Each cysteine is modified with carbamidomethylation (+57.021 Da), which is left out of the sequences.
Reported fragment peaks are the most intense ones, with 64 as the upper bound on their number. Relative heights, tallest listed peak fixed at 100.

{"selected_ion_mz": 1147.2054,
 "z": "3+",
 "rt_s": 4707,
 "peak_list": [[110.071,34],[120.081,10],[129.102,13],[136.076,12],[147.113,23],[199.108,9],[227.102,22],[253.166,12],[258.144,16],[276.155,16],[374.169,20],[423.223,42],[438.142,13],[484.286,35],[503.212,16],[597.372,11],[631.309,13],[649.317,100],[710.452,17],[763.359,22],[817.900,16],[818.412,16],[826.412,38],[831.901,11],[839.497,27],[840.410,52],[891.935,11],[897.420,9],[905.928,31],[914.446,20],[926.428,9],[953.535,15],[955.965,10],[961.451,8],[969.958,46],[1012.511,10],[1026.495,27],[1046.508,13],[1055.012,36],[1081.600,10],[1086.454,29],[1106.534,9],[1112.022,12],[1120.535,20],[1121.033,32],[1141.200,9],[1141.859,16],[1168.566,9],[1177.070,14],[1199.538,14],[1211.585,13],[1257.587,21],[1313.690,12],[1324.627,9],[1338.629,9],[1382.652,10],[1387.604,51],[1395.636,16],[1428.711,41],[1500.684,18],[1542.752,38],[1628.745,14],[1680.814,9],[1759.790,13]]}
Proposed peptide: IRVDILENQTMDNHMQLGMICYNPEFEK as its M+1 isotope
Probability: 90%
Chemical formula: C147H232N40O47S4 | Calculated monoisotopic mass: 3437.5876 Da | Bond coverage: 22 of 27 | From protein: Glutathione S-transferase Mu 1 (GSTM1, P09488) | Residues: 95-122 | Organism: Homo sapiens | Measured neutral mass: 3438.594 Da (M+1 peak)
Peaks accounted for: 110.071 is imm(H) | 120.081 is imm(F) | 129.102 is y1-H2O | 136.076 is imm(Y) | 147.113 is y1 | 199.108 is int(PE-CO) | 227.102 is int(PE) | 253.166 is b2-NH3 | 258.144 is y2-H2O | 276.155 is y2 | 374.169 is int(PEF) | 423.223 is y3 | 438.142 is int(CYN) | 484.286 is b4 | 503.212 is int(PEFE) | 597.372 is b5 | 631.309 is y5-H2O | 649.317 is y5 | 710.452 is b6 | 763.359 is y6 | 831.901 is b14-NH3²⁺ | 839.497 is b7 | 840.410 is b14²⁺ | 897.420 is b15-NH3²⁺ | 905.928 is b15²⁺ | 926.428 is y7 | 953.535 is b8 | 961.451 is b16-NH3²⁺ | 969.958 is b16²⁺ | 1026.495 is b17²⁺ | 1046.508 is b18-NH3²⁺ | 1055.012 is b18²⁺ | 1081.600 is b9 | 1086.454 is y8 | 1112.022 is b19-NH3²⁺ | 1120.535 is b19²⁺ | 1121.033 is b19²⁺ 13C | 1141.200 is precursor-NH3³⁺ | 1168.566 is b20-NH3²⁺ | 1177.070 is b20²⁺ | 1199.538 is y9 | 1313.690 is b11 | 1338.629 is b22²⁺ | 1387.604 is y11 | 1395.636 is b23²⁺ | 1428.711 is b12 | 1500.684 is y12 | 1542.752 is b13 | 1628.745 is y13 | 1759.790 is y14

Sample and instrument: Source organism: Homo sapiens. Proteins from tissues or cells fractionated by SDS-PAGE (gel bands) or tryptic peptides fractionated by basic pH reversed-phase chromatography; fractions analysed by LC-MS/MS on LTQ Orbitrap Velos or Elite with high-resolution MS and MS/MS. Sample conditions: clinical group: histologically normal; time: adult; material: ovary; extract: SDS-PAGE gel protein fractionation; method: gel fractionation, LTQ Orbitrap Elite; fraction: 21. Protein digestion was performed with trypsin. Fragmentation = HCD.